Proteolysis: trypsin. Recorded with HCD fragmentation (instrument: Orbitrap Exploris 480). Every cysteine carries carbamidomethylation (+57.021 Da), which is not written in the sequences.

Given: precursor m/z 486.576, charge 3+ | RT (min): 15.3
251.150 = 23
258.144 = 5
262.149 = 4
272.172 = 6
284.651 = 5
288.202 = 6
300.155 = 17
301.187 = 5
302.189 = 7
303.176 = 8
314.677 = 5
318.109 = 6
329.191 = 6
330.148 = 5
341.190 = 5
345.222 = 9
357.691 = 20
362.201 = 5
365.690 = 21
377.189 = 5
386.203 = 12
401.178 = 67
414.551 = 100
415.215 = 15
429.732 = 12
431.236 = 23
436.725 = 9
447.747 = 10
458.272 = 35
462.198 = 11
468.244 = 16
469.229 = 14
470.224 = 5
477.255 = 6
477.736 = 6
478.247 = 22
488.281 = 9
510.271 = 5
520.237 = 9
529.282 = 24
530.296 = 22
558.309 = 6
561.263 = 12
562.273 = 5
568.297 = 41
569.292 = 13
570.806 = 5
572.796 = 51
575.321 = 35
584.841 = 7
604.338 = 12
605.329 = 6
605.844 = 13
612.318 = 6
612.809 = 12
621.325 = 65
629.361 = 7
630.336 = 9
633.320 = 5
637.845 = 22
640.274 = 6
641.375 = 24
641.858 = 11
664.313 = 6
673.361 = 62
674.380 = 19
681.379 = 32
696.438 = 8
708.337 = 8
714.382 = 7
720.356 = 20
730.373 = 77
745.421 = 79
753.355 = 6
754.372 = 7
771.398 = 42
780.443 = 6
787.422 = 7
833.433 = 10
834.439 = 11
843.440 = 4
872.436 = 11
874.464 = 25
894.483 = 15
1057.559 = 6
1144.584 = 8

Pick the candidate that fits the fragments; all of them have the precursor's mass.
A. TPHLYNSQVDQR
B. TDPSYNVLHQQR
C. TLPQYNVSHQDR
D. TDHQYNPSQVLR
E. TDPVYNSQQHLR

TDPSYNVLHQQR, listed as B. The counts of b and y ions that match are 2 for A, 14 for B, 0 for C, 2 for D and 6 for E.

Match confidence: 0.99
Peaks accounted for: y4++ (284.651), y2 (303.176), y5++ (341.190), y10+++ (414.551), y3 (431.236), y7++ (447.747), internal PSYN (462.198), y8++ (529.282), internal PSYNV (561.263), y4 (568.297), y9++ (572.796), y10-H2O++ (612.318), y10-NH3++ (612.809), y10++ (621.325), y5 (681.379), y6 (780.443), y7 (894.483), y8 (1057.559), y9 (1144.584)